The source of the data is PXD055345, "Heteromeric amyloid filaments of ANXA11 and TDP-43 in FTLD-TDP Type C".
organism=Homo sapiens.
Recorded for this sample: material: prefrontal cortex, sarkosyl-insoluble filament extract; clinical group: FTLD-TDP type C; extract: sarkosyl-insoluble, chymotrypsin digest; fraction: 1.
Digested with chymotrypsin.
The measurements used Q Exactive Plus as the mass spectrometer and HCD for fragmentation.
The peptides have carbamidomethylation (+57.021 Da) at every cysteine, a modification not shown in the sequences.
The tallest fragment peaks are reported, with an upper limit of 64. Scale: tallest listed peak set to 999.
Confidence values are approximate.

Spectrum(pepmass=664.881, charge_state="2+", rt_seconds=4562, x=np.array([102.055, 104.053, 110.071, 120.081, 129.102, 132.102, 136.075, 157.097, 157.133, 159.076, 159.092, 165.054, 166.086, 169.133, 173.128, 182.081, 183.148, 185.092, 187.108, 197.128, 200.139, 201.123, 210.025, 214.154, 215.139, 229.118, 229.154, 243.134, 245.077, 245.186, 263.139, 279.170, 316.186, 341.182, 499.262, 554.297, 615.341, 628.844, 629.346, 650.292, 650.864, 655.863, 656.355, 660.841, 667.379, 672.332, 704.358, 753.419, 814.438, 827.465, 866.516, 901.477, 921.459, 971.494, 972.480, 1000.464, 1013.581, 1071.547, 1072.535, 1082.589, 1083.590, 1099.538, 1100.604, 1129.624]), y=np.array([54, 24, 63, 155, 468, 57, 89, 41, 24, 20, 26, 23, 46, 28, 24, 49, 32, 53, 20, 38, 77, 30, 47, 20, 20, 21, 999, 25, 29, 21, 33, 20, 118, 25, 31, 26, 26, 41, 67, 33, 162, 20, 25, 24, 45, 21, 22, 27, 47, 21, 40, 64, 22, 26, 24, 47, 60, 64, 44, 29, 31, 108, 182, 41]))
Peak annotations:
mz,ion
132.102,y1 +L
229.154,y2 +P
316.186,y3 +S
1129.624,y10
200.139,b2 +KA
753.419,b7
866.516,b8 +I
1013.581,b9 +F
1100.604,b10 +S
1082.589,b10-H2O
1083.590,b10-NH3
157.097,int. SP-CO
185.092,int. SP
341.182,int. PDK
667.379,int. PDKNVI
120.081,immonium F
Potential peptides:
1. KAPDKNVIFSPL: confident, 99%
Formula: C62H101N15O17; Share of listed intensity explained: 47%; Bonds covered: 6 of 11; Protein match: Alpha-1-antichymotrypsin (SERPINA3, P01011); Protein's organism: Homo sapiens